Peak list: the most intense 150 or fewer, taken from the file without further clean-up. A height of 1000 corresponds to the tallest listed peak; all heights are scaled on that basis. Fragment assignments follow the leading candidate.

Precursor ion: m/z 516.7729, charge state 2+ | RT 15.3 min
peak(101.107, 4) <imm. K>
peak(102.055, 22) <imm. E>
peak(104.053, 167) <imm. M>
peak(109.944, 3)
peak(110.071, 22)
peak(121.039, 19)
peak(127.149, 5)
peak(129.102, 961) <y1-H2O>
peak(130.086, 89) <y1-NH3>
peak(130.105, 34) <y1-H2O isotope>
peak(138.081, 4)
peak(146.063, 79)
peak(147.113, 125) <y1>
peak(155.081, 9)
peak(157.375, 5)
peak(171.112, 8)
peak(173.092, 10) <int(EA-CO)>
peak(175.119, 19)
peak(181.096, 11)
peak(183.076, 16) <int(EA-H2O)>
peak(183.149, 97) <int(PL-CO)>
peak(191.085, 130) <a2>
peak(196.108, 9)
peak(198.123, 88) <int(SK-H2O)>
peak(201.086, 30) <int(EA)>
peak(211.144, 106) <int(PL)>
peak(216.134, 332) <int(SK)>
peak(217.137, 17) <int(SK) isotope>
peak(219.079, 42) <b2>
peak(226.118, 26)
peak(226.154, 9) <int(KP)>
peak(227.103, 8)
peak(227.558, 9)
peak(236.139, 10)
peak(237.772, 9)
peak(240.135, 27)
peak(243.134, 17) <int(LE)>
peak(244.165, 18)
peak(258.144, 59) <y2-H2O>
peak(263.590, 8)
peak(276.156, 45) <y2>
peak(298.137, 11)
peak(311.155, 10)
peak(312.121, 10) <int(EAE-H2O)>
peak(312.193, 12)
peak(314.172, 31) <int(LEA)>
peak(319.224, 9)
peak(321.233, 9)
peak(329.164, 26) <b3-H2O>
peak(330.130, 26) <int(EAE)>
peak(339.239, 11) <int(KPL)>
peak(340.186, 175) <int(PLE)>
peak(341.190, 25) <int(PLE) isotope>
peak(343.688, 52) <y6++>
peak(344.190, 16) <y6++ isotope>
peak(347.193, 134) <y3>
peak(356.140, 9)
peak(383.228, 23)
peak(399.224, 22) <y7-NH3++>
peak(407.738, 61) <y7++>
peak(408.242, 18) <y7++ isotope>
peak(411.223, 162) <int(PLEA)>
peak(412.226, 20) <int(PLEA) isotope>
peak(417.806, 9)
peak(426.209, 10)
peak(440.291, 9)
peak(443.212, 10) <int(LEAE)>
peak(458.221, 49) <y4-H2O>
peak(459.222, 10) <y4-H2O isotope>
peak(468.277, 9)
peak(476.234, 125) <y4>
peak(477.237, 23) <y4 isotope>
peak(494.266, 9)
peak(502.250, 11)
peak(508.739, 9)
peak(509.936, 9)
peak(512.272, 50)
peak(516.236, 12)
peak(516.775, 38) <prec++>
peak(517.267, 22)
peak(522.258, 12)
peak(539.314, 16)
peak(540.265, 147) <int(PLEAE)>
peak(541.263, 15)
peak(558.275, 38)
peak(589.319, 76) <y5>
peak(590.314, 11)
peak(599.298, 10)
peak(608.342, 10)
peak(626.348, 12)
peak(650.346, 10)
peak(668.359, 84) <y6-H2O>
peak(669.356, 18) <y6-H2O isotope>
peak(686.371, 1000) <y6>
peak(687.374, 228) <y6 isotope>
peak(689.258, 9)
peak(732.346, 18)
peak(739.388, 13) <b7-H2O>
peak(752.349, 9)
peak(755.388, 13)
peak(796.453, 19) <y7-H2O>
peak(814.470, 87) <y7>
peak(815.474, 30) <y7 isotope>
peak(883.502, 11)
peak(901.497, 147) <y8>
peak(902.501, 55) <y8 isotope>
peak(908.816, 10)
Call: MSKPLEAEK
Probability correct: 0.99
Also possible: -
Modified residues: none | Error: -0.9 ppm | Intensity explained: 88% | Backbone bonds with an ion: 8 of 8

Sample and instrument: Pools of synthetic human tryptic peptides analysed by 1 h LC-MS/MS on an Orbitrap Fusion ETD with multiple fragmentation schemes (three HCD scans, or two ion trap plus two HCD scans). Tandem mass spectra were obtained by HCD. Material: synthetic peptides.